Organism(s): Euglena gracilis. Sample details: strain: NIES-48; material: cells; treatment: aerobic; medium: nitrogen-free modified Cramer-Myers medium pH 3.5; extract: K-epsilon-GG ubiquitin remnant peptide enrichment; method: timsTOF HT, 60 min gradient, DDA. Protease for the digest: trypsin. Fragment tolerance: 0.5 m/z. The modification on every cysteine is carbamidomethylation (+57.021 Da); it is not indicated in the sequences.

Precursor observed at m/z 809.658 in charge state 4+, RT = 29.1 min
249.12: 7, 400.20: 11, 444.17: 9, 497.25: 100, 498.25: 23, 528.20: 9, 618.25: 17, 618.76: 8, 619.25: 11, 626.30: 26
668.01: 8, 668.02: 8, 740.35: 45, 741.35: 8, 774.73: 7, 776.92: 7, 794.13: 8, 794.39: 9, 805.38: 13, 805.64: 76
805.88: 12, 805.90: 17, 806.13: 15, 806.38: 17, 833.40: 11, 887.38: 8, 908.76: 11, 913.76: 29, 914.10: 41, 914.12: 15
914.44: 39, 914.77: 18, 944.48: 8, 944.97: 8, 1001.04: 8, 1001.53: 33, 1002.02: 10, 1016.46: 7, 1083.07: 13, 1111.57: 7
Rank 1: ESGVINDRNFKESKVALIYGQM[+15.9949]NEPPGAR - 90%
PTMs: oxidation on M22
Calculated monoisotopic mass: 3234.6092 Da
Intensity explained: 53%
Backbone bonds with an ion: 9 of 28
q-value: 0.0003
Residues the ladder does not order: E1-L17, P26-R29
Peak annotations: 249.12 is y(5)²⁺, 400.20 is y(4), 444.17 is y(8)²⁺, 497.25 is y(5), 498.25 is y(5) isotope, 618.25 is y(11)²⁺, 626.30 is y(6), 668.02 is b(18)³⁺, 740.35 is y(7), 741.35 is y(7) isotope, 794.13 is b(14)-H2O²⁺, 805.38 is p-H2O⁴⁺, 887.38 is y(8), 914.10 is b(24)³⁺, 944.48 is b(17)²⁺, 1001.53 is b(18)²⁺, 1083.07 is b(19)²⁺, 1111.57 is b(20)²⁺